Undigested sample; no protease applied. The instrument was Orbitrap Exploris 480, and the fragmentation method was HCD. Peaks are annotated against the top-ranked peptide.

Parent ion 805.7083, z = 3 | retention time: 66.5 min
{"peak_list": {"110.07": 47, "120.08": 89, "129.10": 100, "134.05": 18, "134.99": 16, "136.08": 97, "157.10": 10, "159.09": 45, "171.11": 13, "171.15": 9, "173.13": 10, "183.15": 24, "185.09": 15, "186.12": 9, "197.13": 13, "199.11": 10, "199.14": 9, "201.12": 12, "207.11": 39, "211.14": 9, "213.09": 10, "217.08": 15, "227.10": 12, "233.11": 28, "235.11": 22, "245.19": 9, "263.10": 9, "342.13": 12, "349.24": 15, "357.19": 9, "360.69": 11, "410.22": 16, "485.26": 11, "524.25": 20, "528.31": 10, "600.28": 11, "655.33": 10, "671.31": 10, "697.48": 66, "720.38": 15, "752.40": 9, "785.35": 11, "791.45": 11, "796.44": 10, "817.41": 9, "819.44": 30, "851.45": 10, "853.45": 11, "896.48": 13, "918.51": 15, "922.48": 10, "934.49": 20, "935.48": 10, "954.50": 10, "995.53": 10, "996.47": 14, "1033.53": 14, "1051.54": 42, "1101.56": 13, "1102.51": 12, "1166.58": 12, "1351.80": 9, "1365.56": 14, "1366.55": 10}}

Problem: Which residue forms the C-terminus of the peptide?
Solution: Aspartate, symbol D.

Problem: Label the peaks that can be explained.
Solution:
  110.07 immonium H
  120.08 immonium F
  134.05 y_1
  159.09 immonium W
  171.11 b_2
  233.11 y_2
  357.19 b_3
  485.26 b_4
  524.25 int(PTTSH)
  528.31 y_5
  600.28 b_5
  671.31 b_6
  752.40 y_7
  785.35 b_7
  853.45 y_8
  954.50 y_9
  1033.53 y_10-H2O
  1051.54 y_10
  1166.58 y_11

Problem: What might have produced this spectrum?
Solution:
#1 LGWQDANSTEFDPTTSHPVVVD (prob. 0.99)

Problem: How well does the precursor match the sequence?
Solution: The m/z should be 805.7082 in theory, so the error is +0.2 ppm.

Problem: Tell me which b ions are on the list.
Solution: b2, b3, b4, b5, b6 and b7.